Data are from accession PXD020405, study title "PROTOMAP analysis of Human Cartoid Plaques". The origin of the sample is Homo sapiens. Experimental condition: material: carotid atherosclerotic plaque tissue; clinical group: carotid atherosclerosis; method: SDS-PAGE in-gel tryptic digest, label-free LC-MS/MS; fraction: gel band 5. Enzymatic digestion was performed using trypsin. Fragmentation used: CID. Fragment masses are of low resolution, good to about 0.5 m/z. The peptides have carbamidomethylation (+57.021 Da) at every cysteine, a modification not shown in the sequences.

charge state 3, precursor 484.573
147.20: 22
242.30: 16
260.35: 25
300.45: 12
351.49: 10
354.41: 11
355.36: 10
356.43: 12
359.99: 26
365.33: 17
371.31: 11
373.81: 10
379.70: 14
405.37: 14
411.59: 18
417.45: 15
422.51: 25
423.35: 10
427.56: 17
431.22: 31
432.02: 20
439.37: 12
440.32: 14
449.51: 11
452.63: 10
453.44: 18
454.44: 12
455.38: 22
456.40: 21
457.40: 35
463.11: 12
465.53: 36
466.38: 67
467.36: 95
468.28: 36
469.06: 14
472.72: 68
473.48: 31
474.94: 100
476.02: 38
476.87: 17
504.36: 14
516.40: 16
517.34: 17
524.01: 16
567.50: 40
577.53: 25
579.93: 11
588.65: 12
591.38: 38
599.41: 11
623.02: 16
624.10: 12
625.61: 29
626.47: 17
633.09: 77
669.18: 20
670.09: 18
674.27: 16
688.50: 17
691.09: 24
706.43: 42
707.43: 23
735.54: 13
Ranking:
1. LKQNDFN[Deamidated]SVEEK (high, 98%)
Calculated mass: 1450.6940 Da; Matched intensity: 23%; Cleavages seen: 7 of 11; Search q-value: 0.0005; Protein match: Complement component C7 (C7, P10643); Protein positions: 324-335; Species: Homo sapiens; Residues the ladder does not order: L1-K2, Q3-D5
Assigned peaks: y_1 = 147.20, y_3 = 405.37, y_4 = 504.36, y_5 = 591.38, y_6 = 706.43, y_7++ = 427.56, b_2 = 242.30, b_5 = 599.41, b_5++ = 300.45, b_6++ = 373.81, b_7++ = 431.22, b_8++ = 474.94, y_6 isotope = 707.43